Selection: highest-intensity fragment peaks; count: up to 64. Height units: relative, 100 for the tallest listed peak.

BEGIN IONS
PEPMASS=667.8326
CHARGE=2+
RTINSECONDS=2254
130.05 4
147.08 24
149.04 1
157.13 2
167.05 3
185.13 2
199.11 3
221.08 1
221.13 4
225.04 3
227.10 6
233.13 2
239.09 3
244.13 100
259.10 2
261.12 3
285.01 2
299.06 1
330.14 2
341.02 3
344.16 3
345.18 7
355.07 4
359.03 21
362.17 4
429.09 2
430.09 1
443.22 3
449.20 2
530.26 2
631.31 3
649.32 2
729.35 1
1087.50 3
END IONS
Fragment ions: y1 at 147.08, y2 at 244.13, y3 at 345.18, b2 at 185.13, b5 at 443.22, y1-NH3 at 130.05, y2-NH3 at 227.10, a2 at 157.13, internal-TP at 199.11, internal-PY-CO at 233.13, internal-SGN at 259.10, internal-PY at 261.12, internal-ASGN at 330.14, internal-PYT-H2O at 344.16, internal-PYT at 362.17, internal-PYTS at 449.20, internal-PYTSVT at 649.32
Likeliest peptide: LASGNPYTSVTPQ [high, 85%]
PTMs: none
Elemental formula: C58H91N15O21
Theoretical neutral mass: 1333.6514 Da
Matched intensity: 75%
Specificity: one end was not made by the enzyme
Residues the ladder does not order: L1-A2, S3-N5, P6-V10

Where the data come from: Sample origin: Xenopus laevis. The protease used was trypsin. MS used: Q Exactive Plus.